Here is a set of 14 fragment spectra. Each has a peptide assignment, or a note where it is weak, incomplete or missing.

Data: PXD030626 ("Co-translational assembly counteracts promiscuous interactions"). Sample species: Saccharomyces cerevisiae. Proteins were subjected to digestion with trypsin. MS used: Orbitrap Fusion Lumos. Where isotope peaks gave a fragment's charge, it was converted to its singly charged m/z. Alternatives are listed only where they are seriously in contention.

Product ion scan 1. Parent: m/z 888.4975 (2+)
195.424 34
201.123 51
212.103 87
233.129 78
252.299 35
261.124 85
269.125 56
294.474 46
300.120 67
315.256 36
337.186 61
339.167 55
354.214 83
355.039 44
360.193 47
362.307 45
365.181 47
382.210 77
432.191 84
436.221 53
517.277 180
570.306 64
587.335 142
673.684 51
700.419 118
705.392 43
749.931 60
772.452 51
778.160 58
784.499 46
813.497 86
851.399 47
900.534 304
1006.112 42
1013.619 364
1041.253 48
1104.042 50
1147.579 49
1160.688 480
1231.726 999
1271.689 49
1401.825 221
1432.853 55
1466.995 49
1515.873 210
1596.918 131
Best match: YPNGIAFLSLLPLAMR
Probability correct: 99%
Modified residues: none; Protein match: Sulfate adenylyltransferase (MET3, P08536); Observed mass: 1774.980 Da
Labelled peaks:
int LS	201.123
int PN	212.103
a(2)	233.129
b(2)	261.124
int PNG	269.125
int PNGI	382.210
b(4)	432.191
y(5)-NH3	570.306
y(5)	587.335
y(6)	700.419
y(14)-NH3++	749.931
y(7)	813.497
y(8)	900.534
y(9)	1013.619
y(10)	1160.688
y(11)	1231.726
y(13)	1401.825
y(14)	1515.873

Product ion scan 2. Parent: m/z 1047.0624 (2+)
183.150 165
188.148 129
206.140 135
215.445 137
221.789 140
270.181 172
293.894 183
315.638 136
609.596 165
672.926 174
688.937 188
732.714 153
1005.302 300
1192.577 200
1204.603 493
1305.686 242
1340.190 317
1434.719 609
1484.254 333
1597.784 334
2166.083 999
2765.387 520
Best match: LGVLIYELGELQDQFIDK
Probability correct: 90%
Modified residues: none; Protein match: Sphingolipid long chain base-responsive protein LSP1 (LSP1, Q12230); Observed mass: 2092.110 Da
Labelled peaks:
b(3)	270.181
y(10)	1192.577
y(11)	1305.686
y(12)	1434.719
y(13)	1597.784

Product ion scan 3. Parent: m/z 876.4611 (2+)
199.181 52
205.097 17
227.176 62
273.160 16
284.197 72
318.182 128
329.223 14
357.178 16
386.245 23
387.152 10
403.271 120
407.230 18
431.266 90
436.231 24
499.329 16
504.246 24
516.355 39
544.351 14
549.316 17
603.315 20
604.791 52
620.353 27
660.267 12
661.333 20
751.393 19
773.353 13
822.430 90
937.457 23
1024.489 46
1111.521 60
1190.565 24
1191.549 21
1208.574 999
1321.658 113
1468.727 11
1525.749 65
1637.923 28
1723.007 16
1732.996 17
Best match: LLGFLPSSDAMAIFNR
Probability correct: 99%
Modified residues: none; Protein match: Importin subunit beta-3 (PSE1, P32337); Observed mass: 1750.908 Da
Labelled peaks:
a(2)	199.181
int GF	205.097
b(2)	227.176
b(3)	284.197
int LGF	318.182
int PSSD	387.152
a(4)	403.271
b(4)	431.266
y(3)	436.231
a(5)	516.355
b(5)	544.351
y(4)	549.316
y(11)++	604.791
y(5)	620.353
y(12)++	661.333
y(6)	751.393
y(7)	822.430
y(8)	937.457
y(9)	1024.489
y(10)	1111.521
y(11)-H2O	1190.565
y(11)-NH3	1191.549
y(11)	1208.574
y(12)	1321.658
y(13)	1468.727
y(14)	1525.749

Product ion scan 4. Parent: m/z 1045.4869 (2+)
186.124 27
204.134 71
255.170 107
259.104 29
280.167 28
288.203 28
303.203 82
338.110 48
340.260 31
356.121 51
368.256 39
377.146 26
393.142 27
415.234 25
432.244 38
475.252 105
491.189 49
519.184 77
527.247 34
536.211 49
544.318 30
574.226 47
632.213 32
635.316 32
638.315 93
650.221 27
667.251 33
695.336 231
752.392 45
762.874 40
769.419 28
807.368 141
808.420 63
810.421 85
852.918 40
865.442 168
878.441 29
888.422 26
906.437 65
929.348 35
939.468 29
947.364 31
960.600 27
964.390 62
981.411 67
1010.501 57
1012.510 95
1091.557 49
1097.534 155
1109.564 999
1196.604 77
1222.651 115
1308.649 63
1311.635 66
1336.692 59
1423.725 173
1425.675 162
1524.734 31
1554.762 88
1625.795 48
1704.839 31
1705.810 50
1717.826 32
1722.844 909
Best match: GGGSNYMSNLPFGLGYGDVGK
Probability correct: 99%
Modified residues: none; Protein match: DNA-directed RNA polymerase III subunit RPC7 (RPC31, P17890); Observed mass: 2088.959 Da
Labelled peaks:
y(2)-H2O	186.124
y(2)	204.134
b(4)	259.104
y(3)	303.203
b(5)-NH3	356.121
int GYGD	393.142
int LPFG	415.234
y(5)	475.252
b(6)-NH3	519.184
b(6)	536.211
int PFGLGY	635.316
y(6)	638.315
b(7)-NH3	650.221
b(7)	667.251
y(7)	695.336
y(8)	808.420
y(9)	865.442
b(10)-NH3	964.390
b(10)	981.411
y(10)	1012.510
y(11)-H2O	1091.557
y(11)	1109.564
y(12)	1222.651
y(13)	1336.692
y(14)	1423.725
y(15)	1554.762
y(16)	1717.826

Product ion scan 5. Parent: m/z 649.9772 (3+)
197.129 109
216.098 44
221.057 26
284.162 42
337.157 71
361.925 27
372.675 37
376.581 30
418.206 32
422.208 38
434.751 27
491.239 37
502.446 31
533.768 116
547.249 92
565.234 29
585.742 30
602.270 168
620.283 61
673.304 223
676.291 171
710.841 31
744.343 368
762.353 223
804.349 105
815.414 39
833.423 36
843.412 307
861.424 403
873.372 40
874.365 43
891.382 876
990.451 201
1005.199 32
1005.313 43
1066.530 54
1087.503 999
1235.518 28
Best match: EPQHQAAVPVSQEENER
Probability correct: 99%
Modified residues: none; Protein match: Vacuolar transporter chaperone complex subunit 2 (VTC2, P43585); Observed mass: 1946.910 Da
Labelled peaks:
int VP	197.129
int SQ	216.098
int PVS	284.162
b(7)-H2O++	372.675
y(3)	418.206
b(8)-H2O++	422.208
int PQHQ	491.239
y(4)	547.249
b(5)-H2O	602.270
b(5)	620.283
b(6)-H2O	673.304
y(5)	676.291
b(7)-H2O	744.343
b(7)	762.353
y(6)	804.349
a(8)	833.423
b(8)-H2O	843.412
b(8)	861.424
y(7)-H2O	873.372
y(7)	891.382
y(8)	990.451
y(9)	1087.503

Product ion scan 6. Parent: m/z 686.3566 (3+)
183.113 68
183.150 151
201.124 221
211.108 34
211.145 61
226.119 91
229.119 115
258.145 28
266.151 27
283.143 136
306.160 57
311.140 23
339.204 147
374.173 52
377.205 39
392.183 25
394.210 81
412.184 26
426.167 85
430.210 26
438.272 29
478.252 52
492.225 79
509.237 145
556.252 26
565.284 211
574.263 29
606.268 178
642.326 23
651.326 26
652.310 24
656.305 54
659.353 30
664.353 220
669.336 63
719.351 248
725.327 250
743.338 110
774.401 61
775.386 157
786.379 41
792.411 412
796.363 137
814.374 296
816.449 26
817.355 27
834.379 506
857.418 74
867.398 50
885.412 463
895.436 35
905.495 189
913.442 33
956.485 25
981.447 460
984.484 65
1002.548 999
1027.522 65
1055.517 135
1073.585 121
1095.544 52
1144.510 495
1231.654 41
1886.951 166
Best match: GLPPAQDFSAAPIQVSTTEK
Probability correct: 99%
Modified residues: none; Protein match: DNA-directed RNA polymerase I subunit RPA14 (RPA14, P50106); Observed mass: 2056.048 Da
Labelled peaks:
y(2)-H2O	258.145
int PPA	266.151
y(5)++	283.143
int PIQ	339.204
y(3)	377.205
int PPAQ	394.210
int PAQD	412.184
int PIQV	438.272
y(4)	478.252
int PPAQD	509.237
y(5)	565.284
int PPAQDF	656.305
y(6)	664.353
y(7)-H2O	774.401
y(7)-NH3	775.386
y(7)	792.411
y(8)	905.495
b(9)	913.442
a(10)	956.485
b(10)	984.484
y(9)	1002.548
a(11)	1027.522
b(11)	1055.517
y(10)	1073.585
y(12)	1231.654
y(18)	1886.951

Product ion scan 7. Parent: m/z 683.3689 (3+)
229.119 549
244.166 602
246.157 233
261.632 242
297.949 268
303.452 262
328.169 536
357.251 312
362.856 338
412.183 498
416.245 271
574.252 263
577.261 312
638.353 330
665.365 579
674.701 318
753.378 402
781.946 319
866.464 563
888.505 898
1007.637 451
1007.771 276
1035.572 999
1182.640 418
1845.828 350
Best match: LDLPEGQLFFGFPMVLPK
Probability correct: 90%
Modified residues: none; Protein match: Ubiquitin fusion degradation protein 1 (UFD1, P53044); Observed mass: 2047.085 Da
Labelled peaks:
b(2)	229.119
y(2)	244.166
int PMV	328.169
y(3)	357.251
int PEGQ	412.183
y(7)++	416.245
b(7)	753.378
b(8)	866.464
y(8)	888.505
y(9)	1035.572
y(10)	1182.640

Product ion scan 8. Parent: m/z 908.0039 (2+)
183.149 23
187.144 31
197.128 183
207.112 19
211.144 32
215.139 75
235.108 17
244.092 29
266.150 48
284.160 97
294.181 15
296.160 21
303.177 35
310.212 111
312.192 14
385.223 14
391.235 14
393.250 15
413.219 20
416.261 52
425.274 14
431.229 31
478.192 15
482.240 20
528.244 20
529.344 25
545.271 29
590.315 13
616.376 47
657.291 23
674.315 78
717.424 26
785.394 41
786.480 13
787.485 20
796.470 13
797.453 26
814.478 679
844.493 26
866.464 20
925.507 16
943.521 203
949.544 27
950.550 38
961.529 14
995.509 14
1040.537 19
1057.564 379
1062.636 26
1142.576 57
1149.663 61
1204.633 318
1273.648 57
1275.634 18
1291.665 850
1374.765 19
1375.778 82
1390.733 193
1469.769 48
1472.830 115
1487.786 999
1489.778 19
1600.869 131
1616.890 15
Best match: LTLPVSFNEPTSLLQR
Probability correct: 99%
Modified residues: none; Protein match: Oxysterol-binding protein homolog 1 (SWH1, P35845); Observed mass: 1813.993 Da
Labelled peaks:
int LP-CO	183.149
a(2)	187.144
b(2)-H2O	197.128
int SF-CO	207.112
int LP	211.144
b(2)	215.139
int SF	235.108
int NE	244.092
int PVS-H2O	266.150
int PVS	284.160
int TLP-H2O	294.181
y(2)	303.177
b(3)-H2O	310.212
int TLP	312.192
y(3)	416.261
b(4)	425.274
int PVSF	431.229
int SFNE	478.192
y(4)	529.344
int PVSFN	545.271
y(5)	616.376
int PVSFNE	674.315
y(6)	717.424
y(7)-H2O	796.470
y(7)-NH3	797.453
y(7)	814.478
y(8)-H2O	925.507
y(8)	943.521
y(9)-NH3	1040.537
y(9)	1057.564
y(10)	1204.633
y(11)-H2O	1273.648
y(11)	1291.665
y(12)	1390.733
y(13)-H2O	1469.769
y(13)	1487.786
y(14)	1600.869

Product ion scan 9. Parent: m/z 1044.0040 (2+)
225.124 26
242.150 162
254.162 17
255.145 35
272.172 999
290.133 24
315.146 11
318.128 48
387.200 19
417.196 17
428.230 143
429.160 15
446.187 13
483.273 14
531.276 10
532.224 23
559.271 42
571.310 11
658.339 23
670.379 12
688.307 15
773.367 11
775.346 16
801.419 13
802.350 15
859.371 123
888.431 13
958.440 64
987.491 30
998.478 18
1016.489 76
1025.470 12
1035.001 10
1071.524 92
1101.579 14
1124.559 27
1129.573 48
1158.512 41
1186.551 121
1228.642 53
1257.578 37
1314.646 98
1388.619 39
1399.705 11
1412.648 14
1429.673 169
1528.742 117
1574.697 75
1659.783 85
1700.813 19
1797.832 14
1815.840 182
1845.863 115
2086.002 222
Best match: LQWMVDKDLVGNWDDPR
Probability correct: 99%
Modified residues: none; Protein match: Glutamate--tRNA ligase, cytoplasmic (GUS1, P46655); Observed mass: 2085.993 Da
Labelled peaks:
b(2)-NH3	225.124
b(2)	242.150
y(2)-H2O	254.162
y(2)-NH3	255.145
y(2)	272.172
int WM-CO	290.133
int QW	315.146
int WM	318.128
y(3)	387.200
int WMV	417.196
b(3)	428.230
int QWM	446.187
a(4)	531.276
int WMVD	532.224
b(4)	559.271
b(5)	658.339
y(5)	688.307
b(6)	773.367
y(6)	802.350
y(7)	859.371
y(8)	958.440
b(8)-H2O	998.478
b(8)	1016.489
parent-H2O++	1035.001
y(9)	1071.524
a(9)	1101.579
b(9)	1129.573
y(10)	1186.551
b(10)	1228.642
y(11)	1314.646
b(12)	1399.705
y(12)-NH3	1412.648
y(12)	1429.673
y(13)	1528.742
y(14)	1659.783
b(14)	1700.813
b(15)-H2O	1797.832
b(15)	1815.840
y(15)	1845.863

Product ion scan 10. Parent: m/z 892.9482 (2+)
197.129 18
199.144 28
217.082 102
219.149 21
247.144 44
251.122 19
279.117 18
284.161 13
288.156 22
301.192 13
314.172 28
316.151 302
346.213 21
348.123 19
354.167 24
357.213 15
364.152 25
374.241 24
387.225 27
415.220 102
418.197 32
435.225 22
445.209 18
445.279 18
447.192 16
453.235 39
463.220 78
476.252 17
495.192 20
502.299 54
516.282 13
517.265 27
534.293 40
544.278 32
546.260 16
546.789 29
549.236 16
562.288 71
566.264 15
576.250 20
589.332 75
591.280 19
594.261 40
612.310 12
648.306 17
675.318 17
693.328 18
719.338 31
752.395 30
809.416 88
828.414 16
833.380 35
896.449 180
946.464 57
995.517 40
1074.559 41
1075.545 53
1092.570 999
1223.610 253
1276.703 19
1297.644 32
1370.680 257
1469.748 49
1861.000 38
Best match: TDVVFMPVSGYSGANLK
Probability correct: 99%
Modified residues: none; Protein match: Eukaryotic peptide chain release factor GTP-binding subunit (SUP35, P05453); Observed mass: 1783.882 Da
Labelled peaks:
int PV	197.129
int VV	199.144
b(2)	217.082
int VF-CO	219.149
int VF	247.144
int FM-CO	251.122
int FM	279.117
int PVS	284.161
a(3)	288.156
int DVV	314.172
b(3)	316.151
int VVF	346.213
y(3)-NH3	357.213
y(3)	374.241
a(4)	387.225
b(4)	415.220
y(4)	445.279
y(5)	502.299
a(5)	534.293
b(5)-H2O	544.278
y(11)++	546.789
b(5)	562.288
y(6)	589.332
int PVSGYS	591.280
y(12)++	612.310
b(6)-H2O	675.318
b(6)	693.328
y(7)	752.395
y(8)	809.416
y(9)	896.449
y(10)	995.517
y(11)-H2O	1074.559
y(11)-NH3	1075.545
y(11)	1092.570
y(12)	1223.610
y(13)	1370.680
y(14)	1469.748

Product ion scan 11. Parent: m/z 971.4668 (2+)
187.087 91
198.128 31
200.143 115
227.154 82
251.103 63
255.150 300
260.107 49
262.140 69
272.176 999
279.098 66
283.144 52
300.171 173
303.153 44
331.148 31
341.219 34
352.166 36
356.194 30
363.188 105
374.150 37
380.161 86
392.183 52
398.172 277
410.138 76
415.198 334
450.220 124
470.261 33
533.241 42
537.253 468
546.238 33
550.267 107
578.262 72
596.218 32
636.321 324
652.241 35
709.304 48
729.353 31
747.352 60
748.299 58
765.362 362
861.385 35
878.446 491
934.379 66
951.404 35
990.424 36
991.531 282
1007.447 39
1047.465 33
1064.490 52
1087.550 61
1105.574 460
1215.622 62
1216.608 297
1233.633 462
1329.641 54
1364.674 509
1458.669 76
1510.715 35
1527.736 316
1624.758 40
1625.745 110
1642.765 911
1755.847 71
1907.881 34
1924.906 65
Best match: WIDYMQNLLEVSSTDK
Probability correct: 99%
Modified residues: none; Protein match: tRNA-aminoacylation cofactor ARC1 (ARC1, P46672); Observed mass: 1940.919 Da
Labelled peaks:
int DY-CO	251.103
int MQ	260.107
y(2)	262.140
a(2)	272.176
int DY	279.098
b(2)	300.171
int NLL	341.219
int QNL	356.194
y(3)	363.188
int MQN	374.150
int IDY	392.183
int DYM	410.138
b(3)	415.198
y(4)	450.220
int NLLE	470.261
y(5)	537.253
a(4)	550.267
b(4)	578.262
y(6)	636.321
b(5)	709.304
y(7)-H2O	747.352
y(7)	765.362
y(8)	878.446
b(7)-NH3	934.379
b(7)	951.404
y(9)	991.531
b(8)-NH3	1047.465
b(8)	1064.490
y(10)	1105.574
y(11)-H2O	1215.622
y(11)-NH3	1216.608
y(11)	1233.633
y(12)	1364.674
y(13)-NH3	1510.715
y(13)	1527.736
y(14)-H2O	1624.758
y(14)-NH3	1625.745
y(14)	1642.765
y(15)	1755.847

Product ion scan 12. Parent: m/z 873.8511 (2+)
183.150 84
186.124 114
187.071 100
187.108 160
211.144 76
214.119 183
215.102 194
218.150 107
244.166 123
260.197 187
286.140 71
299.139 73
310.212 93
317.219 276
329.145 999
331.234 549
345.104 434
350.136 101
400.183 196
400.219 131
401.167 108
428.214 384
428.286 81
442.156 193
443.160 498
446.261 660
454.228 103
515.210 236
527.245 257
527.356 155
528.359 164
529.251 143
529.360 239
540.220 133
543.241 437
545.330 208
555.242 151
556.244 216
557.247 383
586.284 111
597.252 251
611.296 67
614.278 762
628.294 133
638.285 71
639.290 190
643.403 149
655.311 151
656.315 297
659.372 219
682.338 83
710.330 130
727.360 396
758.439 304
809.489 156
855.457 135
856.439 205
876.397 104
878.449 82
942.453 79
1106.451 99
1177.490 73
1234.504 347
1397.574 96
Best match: GEYYGADDLDDDEAAK
Probability correct: 90%
Modified residues: none; Protein match: Something about silencing protein 10 (SAS10, Q12136); Observed mass: 1745.688 Da
Labelled peaks:
b(2)	187.071
y(2)	218.150
b(3)	350.136
y(4)-H2O	400.219
y(8)	876.397
y(10)	1106.451
y(11)	1177.490
y(12)	1234.504
y(13)	1397.574

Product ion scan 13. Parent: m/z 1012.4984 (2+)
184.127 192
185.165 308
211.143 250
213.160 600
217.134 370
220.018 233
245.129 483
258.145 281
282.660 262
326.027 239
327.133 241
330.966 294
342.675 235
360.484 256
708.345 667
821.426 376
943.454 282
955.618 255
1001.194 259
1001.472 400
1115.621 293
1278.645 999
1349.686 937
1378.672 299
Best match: GELPFMATENIIMAMVEK
Probability correct: 60%
Observed mass: 2022.982 Da
Labelled peaks:
y(2)-H2O	258.145
y(6)	708.345
y(7)	821.426
y(11)	1278.645
y(12)	1349.686

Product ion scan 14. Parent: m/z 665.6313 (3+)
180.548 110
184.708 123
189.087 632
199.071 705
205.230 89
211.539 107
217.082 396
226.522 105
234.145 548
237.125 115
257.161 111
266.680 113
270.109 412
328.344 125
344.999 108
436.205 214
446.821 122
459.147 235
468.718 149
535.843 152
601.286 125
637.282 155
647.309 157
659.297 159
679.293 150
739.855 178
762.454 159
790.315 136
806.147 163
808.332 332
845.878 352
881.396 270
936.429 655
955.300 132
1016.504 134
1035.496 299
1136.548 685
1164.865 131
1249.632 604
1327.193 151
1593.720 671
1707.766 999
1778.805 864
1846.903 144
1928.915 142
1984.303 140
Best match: DTANDNDITVKENESDSK
Probability correct: 99%
Modified residues: none; Protein match: Ubiquitin carboxyl-terminal hydrolase 6 (UBP6, P43593); Observed mass: 1993.872 Da
Labelled peaks:
a(2)	189.087
b(2)-H2O	199.071
b(2)	217.082
y(2)	234.145
b(3)-H2O	270.109
y(4)	436.205
int NDND	459.147
y(8)++	468.718
y(6)	679.293
y(13)++	739.855
y(7)-H2O	790.315
y(7)	808.332
y(15)-NH3++	845.878
y(16)-NH3++	881.396
y(8)	936.429
y(9)	1035.496
y(10)	1136.548
y(11)	1249.632
y(14)	1593.720
y(15)	1707.766
y(16)	1778.805